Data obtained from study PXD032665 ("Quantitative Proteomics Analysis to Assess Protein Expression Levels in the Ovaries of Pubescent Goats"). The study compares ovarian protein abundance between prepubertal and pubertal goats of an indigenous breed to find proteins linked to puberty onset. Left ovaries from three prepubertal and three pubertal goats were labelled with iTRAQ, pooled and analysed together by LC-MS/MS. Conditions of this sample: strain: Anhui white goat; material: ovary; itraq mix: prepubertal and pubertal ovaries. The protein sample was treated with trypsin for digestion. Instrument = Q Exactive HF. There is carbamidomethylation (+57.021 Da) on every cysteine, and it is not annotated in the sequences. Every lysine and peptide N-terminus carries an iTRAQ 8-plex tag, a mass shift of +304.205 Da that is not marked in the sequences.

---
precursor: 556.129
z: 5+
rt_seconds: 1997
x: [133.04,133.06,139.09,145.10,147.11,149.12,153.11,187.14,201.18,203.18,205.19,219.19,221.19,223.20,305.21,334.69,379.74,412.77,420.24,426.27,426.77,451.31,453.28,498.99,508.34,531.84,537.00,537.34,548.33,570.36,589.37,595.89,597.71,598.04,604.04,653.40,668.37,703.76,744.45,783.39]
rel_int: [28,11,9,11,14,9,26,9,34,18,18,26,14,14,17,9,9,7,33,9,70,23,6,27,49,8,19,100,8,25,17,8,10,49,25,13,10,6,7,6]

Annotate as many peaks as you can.
537.34 (b6 3+), 426.77 (b2 2+), 508.34 (y2), 420.24 (b1), 133.04 (imm C(cam)), 498.99 (b5 3+), 570.36 (b7 3+), 604.04 (b8 3+), 451.31 (y1), 305.21 (whole tag), 668.37 (y3), 334.69 (y3 2+), 531.84 (b4 2+), 548.33 (internal KD), 703.76 (b11 3+), 783.39 (y4)

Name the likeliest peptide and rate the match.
{"DKPLKDVTIADCGK": 0.99}

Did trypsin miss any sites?
Missed after K5; count 1.